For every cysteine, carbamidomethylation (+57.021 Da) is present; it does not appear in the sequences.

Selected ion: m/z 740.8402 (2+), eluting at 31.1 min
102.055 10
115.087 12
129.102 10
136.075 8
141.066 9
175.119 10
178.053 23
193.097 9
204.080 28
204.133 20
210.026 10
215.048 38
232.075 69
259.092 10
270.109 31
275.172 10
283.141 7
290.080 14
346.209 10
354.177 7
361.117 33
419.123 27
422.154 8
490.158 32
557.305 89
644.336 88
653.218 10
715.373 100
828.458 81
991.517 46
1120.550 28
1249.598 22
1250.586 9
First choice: ACEEYLASPNAAGK, very high
Mods: only the fixed ones | Monoisotopic mass: 1479.6664 Da | Intensity explained: 84% | Bonds covered: 10 of 13 | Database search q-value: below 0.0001 | Source protein: Oxidoreductase (RAM_01440, A0A9R0NQI7) | Residues: 69-82 | Taxon: Amycolatopsis mediterranei | Precursor neutral mass: 1479.666 Da
Peak labels:
102.055: Imm-E
129.102: y1-H2O
136.075: Imm-Y
204.080: a2
204.133: y2
232.075: b2
259.092: EE internal
275.172: y3
283.141: PNA internal
290.080: CE internal
346.209: y4
354.177: PNAA internal
361.117: b3
419.123: CEE internal
422.154: EEY internal
490.158: b4
557.305: y6
644.336: y7
653.218: b5
715.373: y8
828.458: y9
991.517: y10
1120.550: y11
1249.598: y12

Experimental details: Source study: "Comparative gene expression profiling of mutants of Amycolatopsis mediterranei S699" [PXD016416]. Sample origin: Amycolatopsis mediterranei S699. Cells lysed in SDS/DTT buffer with heat-freeze cycles and bead beating, acetone/TCA precipitation, trypsin digestion (in-solution or in-gel), nanoLC C18 reversed-phase with data-dependent MS/MS on an Orbitrap. Conditions of this sample: material: cells. Cleaved with trypsin. Measured on Q Exactive.